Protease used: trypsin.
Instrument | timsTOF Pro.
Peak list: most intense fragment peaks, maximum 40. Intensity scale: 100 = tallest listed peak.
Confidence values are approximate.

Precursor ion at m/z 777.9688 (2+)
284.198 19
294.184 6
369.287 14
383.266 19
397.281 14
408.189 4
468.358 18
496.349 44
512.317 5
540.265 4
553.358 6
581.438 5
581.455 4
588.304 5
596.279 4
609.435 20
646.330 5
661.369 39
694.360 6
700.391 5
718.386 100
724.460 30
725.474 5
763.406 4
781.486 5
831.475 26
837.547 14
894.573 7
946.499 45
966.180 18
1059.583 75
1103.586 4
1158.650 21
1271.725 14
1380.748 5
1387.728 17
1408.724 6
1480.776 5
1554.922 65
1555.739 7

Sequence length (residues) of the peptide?
It contains 15 residues.

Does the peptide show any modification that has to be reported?
No reportable modification.

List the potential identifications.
{"LGIIVLDIGPGNVFK": "99%"}

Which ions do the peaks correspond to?
y2 = 294.184; y6 = 661.369; y7 = 718.386; y8 = 831.475; y9 = 946.499; y10 = 1059.583; y11 = 1158.650; y12 = 1271.725; b3 = 284.198; b4 = 397.281; b5 = 496.349; b6 = 609.435; b7 = 724.460; b8 = 837.547; b9 = 894.573; a4 = 369.287; a5 = 468.358; a6 = 581.438; parent = 1554.922; GIIV internal = 383.266

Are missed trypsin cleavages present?
Count: 0.